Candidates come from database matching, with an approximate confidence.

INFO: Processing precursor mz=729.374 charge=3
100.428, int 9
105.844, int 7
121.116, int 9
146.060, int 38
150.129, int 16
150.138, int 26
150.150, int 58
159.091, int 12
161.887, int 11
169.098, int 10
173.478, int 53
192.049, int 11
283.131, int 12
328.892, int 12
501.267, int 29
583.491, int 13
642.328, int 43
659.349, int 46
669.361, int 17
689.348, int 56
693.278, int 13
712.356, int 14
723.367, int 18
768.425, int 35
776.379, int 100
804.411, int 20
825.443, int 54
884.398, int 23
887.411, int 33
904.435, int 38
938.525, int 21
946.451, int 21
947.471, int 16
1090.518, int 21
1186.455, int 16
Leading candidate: SGDKIPAVGLGTWQSPTNETK [90%]
Mods: none
Elemental formula: C95H152N26O33
Explained intensity: 48%
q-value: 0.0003
Source protein: Glucose 1-dehydrogenase (SJAG_02010, B6JZH0)
Location: 20-40
Protein's organism: Schizosaccharomyces japonicus
Observed mass: 2185.100 Da
Interpreted peaks:
- W immonium, 159.091
- int PA, 169.098
- b5+, 501.267
- b7+, 669.361
- y6+, 689.348
- precursor-H2O+++, 723.367
- b8+, 768.425
- y7+, 776.379
- b9+, 825.443
- y8-NH3+, 887.411
- y8+, 904.435
- b10+, 938.525
- y9+, 1090.518

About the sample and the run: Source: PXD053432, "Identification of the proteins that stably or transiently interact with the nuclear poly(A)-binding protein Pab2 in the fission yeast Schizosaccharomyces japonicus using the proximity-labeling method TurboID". In terms of species, the sample is from Schizosaccharomyces japonicus. Experimental condition: material: vegetative cells; genotype: Pab2-TurboID fusion; treatment: bait: Pab2-TurboID proximity labeling; extract: streptavidin enrichment of biotinylated proteins. Protease used: trypsin. Spectra were recorded on Orbitrap Fusion using HCD fragmentation.